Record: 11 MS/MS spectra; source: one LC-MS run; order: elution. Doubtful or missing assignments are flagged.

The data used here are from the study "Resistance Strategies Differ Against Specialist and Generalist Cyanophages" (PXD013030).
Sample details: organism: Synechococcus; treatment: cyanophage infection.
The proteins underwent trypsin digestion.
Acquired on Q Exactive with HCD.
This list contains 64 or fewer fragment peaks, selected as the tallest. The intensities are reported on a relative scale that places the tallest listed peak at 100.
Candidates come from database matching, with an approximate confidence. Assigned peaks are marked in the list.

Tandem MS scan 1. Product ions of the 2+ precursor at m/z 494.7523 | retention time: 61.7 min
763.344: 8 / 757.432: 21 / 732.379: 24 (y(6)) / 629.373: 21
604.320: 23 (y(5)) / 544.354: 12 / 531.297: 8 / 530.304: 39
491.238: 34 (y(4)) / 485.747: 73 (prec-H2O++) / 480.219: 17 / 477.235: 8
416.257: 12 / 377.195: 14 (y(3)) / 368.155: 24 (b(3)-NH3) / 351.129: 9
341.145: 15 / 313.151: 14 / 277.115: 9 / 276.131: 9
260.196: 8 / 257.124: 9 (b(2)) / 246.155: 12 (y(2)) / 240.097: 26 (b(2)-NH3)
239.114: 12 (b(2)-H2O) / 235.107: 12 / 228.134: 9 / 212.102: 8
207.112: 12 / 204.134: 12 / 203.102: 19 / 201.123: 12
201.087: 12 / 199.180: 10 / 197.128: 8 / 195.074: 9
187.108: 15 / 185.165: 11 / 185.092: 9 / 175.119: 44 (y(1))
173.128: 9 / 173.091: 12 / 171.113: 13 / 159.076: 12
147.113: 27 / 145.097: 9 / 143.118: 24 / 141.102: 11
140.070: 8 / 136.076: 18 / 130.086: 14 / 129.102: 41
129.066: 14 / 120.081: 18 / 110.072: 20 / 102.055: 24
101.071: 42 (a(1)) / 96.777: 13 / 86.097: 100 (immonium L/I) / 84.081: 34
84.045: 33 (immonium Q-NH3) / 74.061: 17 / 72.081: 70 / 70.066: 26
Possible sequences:
* QQQLNMAR (confident, 99%)

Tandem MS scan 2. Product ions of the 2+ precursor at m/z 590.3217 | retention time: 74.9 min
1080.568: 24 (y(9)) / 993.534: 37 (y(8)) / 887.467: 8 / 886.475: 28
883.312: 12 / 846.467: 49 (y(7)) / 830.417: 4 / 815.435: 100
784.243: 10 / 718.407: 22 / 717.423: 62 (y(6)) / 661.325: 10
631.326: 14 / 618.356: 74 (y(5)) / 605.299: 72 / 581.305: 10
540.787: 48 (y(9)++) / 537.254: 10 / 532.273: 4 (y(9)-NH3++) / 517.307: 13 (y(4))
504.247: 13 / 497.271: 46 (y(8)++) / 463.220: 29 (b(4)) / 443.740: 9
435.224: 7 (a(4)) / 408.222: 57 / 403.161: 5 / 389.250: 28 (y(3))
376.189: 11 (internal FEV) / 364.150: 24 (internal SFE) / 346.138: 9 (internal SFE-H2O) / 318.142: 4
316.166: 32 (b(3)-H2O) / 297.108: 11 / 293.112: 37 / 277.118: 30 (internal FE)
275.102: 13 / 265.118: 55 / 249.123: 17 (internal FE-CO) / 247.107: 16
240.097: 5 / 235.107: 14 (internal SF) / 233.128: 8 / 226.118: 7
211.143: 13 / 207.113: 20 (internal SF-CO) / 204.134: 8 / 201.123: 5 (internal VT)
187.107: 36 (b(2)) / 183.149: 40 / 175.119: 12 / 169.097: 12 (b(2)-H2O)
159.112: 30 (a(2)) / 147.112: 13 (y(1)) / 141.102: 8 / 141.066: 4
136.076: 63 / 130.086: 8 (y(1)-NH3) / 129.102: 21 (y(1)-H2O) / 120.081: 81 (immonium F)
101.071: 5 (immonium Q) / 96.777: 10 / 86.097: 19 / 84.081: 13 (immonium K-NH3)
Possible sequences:
* VSFEVTQGK[Carbamidomethyl]K (likely, 75%)

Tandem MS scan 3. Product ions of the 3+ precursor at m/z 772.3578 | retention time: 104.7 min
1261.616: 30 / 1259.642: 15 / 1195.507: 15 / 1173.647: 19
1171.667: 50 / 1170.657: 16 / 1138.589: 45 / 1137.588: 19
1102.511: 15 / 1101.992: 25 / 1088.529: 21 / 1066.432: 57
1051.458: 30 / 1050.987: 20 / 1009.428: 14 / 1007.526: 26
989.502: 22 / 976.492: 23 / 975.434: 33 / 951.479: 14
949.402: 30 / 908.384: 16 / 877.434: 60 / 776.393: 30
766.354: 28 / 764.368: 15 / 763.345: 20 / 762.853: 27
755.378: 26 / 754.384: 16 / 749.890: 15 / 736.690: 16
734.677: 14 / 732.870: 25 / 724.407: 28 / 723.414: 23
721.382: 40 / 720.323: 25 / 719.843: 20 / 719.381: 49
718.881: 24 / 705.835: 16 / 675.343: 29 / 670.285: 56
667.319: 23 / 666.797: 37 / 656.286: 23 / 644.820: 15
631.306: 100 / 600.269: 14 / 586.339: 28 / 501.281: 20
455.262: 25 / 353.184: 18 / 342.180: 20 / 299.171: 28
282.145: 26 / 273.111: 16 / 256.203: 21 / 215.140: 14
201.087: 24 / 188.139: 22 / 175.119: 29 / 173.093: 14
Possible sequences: none found

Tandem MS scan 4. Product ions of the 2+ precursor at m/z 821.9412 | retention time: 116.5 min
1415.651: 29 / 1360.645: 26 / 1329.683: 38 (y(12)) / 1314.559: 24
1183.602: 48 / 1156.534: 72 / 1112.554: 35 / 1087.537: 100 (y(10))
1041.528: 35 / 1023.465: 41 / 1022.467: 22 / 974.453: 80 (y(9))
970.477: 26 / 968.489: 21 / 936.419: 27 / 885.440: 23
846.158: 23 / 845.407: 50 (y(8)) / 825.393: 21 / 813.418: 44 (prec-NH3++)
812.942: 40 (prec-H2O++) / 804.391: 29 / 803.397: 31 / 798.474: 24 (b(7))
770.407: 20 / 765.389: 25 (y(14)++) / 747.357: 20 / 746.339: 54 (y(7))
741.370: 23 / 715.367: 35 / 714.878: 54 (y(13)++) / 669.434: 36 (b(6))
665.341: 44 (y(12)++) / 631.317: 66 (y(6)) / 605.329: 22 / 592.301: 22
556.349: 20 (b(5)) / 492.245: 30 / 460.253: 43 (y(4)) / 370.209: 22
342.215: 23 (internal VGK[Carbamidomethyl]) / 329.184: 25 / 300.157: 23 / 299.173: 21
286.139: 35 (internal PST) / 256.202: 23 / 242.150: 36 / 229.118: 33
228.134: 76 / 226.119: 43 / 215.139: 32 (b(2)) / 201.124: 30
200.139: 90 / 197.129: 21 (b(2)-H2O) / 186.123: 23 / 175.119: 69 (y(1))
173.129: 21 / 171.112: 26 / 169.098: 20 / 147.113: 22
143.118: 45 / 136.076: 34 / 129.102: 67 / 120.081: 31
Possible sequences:
* LTVGK[Carbamidomethyl]LEVDGNPSTR (likely, 75%)

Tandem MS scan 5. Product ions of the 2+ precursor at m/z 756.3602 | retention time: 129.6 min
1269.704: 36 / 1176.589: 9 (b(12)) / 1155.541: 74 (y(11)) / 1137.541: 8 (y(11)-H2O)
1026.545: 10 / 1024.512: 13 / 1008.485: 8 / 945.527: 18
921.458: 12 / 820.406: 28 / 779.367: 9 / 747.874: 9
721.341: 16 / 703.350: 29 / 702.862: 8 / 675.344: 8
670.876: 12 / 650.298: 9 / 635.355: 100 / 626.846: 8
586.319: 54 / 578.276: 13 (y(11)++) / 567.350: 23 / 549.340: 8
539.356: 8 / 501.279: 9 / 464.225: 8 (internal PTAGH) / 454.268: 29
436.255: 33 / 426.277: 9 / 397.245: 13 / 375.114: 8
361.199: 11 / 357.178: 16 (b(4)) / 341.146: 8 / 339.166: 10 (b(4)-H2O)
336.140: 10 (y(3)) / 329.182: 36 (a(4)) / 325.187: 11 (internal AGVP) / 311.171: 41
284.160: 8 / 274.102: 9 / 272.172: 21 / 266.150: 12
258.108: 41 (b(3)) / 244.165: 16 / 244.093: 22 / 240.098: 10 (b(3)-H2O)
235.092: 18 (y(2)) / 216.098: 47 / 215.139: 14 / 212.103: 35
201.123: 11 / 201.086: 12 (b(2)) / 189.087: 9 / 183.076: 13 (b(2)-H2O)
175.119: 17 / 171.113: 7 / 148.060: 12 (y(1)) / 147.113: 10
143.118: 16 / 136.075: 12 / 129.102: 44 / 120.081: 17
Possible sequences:
* EAGVPTAGHWAVTSE (confident, 99%)

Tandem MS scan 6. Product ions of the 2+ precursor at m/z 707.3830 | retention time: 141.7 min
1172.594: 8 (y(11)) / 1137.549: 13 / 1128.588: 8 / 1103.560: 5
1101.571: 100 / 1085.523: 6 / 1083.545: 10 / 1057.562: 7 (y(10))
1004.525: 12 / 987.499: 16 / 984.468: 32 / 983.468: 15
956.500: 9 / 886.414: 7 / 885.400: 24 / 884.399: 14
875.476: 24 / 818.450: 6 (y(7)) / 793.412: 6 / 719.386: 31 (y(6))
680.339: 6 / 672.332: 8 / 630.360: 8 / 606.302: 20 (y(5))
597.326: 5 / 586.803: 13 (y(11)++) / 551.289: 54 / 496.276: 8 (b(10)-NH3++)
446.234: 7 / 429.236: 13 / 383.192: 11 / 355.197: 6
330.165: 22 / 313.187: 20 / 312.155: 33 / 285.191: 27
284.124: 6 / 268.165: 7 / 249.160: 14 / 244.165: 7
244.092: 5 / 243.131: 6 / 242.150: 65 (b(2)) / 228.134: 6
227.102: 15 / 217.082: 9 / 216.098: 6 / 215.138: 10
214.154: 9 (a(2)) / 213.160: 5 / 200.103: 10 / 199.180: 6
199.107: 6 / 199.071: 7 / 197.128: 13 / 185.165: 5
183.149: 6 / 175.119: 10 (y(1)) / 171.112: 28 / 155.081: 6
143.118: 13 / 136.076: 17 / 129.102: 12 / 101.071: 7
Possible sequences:
* KP[Oxidation]DPAAVLSLC[Carbamidomethyl]AR (possible, 50%)

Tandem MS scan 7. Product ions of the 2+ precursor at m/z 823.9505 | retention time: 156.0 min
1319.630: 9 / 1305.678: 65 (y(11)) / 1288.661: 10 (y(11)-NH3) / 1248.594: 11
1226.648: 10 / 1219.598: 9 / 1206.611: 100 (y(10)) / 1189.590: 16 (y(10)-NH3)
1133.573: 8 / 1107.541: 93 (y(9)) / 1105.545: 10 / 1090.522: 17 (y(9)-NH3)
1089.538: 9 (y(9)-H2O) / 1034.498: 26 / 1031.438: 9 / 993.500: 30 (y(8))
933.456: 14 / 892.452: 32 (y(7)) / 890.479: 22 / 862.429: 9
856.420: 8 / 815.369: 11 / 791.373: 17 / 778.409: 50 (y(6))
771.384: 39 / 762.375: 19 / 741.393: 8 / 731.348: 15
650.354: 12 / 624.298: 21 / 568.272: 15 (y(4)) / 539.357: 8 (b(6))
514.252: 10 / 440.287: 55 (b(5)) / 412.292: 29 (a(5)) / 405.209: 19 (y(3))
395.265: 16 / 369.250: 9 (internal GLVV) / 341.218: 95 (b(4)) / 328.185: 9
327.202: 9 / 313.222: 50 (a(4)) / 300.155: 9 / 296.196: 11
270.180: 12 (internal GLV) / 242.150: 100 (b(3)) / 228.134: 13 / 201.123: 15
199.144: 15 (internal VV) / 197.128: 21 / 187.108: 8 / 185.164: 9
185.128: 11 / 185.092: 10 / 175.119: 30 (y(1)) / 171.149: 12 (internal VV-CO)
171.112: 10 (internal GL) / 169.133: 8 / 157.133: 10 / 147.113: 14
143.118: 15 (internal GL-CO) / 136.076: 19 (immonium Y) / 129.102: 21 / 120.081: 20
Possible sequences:
* AGLVVVNTNPLYTER at M+1 (confident, 99%)

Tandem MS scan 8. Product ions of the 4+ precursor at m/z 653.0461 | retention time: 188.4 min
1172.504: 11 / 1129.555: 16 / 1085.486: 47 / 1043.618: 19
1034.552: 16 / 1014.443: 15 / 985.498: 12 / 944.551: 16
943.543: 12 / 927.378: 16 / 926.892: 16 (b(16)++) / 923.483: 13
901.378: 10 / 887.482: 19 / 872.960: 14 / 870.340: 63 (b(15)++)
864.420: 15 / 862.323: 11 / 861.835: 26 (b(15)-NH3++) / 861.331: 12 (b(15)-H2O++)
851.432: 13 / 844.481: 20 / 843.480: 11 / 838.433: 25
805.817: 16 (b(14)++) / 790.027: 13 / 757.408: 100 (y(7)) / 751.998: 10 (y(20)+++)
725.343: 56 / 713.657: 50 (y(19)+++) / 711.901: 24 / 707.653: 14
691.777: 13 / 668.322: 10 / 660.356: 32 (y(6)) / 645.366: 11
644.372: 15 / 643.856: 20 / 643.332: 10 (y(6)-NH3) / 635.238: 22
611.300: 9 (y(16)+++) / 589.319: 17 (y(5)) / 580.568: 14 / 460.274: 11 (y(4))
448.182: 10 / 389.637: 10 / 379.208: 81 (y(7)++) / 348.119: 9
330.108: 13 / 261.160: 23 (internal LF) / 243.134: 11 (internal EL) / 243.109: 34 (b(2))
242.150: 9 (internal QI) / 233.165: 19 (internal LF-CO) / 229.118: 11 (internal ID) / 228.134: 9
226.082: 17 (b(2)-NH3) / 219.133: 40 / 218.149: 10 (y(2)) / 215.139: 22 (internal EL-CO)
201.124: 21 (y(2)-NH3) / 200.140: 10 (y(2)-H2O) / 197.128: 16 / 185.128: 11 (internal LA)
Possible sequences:
* NQIDPGDGEDRDLFELPAEELAK with a calcium ion in place of two protons (+37.947 Da); the site is not settled (probable, 90%)

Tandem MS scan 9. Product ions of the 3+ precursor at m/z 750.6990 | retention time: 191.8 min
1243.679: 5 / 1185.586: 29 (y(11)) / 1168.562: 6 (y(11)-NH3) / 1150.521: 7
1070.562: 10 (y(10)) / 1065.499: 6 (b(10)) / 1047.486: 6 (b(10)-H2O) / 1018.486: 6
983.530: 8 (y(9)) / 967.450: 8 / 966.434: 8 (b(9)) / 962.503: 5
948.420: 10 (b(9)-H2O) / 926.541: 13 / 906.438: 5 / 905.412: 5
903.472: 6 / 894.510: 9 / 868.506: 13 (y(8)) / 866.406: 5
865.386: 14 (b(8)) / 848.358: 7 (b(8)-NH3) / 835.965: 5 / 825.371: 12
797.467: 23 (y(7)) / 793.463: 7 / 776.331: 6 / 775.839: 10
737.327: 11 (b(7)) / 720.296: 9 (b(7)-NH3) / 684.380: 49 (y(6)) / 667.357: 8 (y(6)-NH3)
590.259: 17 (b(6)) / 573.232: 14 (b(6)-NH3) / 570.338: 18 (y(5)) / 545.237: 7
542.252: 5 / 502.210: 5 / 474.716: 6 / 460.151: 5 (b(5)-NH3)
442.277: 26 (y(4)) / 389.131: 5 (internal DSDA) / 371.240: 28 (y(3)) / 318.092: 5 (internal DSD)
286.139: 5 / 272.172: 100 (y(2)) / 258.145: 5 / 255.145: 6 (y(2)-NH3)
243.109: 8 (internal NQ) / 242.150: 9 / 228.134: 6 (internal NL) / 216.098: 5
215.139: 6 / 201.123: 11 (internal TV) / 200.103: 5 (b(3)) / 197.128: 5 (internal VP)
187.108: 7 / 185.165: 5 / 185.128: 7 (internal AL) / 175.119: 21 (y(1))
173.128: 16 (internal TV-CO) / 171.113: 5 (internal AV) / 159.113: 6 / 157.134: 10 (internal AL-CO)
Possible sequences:
* AAGM[Dioxidation]NLFQTVDSDALNQAVPR (probable, 85%)

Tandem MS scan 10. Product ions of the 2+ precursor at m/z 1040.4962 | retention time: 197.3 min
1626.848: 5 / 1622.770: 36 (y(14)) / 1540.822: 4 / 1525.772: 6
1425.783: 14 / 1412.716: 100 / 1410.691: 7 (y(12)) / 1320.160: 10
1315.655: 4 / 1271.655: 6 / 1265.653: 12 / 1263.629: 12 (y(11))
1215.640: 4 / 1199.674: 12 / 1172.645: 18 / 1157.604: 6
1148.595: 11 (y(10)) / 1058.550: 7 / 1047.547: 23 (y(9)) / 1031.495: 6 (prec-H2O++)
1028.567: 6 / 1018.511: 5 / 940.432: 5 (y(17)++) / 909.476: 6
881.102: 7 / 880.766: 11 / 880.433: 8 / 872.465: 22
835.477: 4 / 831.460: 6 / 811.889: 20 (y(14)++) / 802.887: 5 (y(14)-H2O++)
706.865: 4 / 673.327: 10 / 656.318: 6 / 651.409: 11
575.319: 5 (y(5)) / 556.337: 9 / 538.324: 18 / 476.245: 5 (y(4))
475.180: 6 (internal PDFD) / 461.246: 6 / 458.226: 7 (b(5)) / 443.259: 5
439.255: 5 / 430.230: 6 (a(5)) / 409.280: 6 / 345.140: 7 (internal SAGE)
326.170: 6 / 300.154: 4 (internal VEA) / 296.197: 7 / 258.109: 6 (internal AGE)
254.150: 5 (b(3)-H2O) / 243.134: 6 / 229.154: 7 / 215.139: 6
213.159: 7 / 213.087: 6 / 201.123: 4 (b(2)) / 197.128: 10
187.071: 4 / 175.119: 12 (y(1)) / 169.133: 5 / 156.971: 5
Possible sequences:
* LSAGEPDFDTPDFIVEATR (confident, 99%)

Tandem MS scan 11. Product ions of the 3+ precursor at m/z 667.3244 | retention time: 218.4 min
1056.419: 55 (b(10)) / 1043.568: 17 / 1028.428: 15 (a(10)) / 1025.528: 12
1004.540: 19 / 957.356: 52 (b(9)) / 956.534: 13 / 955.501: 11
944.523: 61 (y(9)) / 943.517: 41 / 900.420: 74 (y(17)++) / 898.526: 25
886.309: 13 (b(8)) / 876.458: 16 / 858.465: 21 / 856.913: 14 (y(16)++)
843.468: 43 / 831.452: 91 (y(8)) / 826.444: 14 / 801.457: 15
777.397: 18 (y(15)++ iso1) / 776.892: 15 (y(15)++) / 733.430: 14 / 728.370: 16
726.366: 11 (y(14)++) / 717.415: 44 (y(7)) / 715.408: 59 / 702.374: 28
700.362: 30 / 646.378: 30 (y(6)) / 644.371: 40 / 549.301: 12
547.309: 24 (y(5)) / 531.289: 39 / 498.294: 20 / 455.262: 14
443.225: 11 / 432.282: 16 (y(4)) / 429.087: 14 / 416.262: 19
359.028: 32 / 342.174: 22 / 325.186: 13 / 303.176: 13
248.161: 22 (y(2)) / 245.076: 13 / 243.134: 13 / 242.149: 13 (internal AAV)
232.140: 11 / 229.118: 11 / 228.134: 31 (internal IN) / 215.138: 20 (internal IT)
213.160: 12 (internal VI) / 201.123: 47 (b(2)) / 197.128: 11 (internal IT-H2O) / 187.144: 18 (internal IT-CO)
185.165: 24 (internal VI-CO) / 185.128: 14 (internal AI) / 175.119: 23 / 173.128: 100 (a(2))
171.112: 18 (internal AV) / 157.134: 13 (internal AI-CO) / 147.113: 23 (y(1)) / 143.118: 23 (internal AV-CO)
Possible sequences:
* SLSC[Carbamidomethyl]TDEAAVINAVDAITK + a sodium ion in place of a proton (+21.982 Da) (site open) (probable, 90%)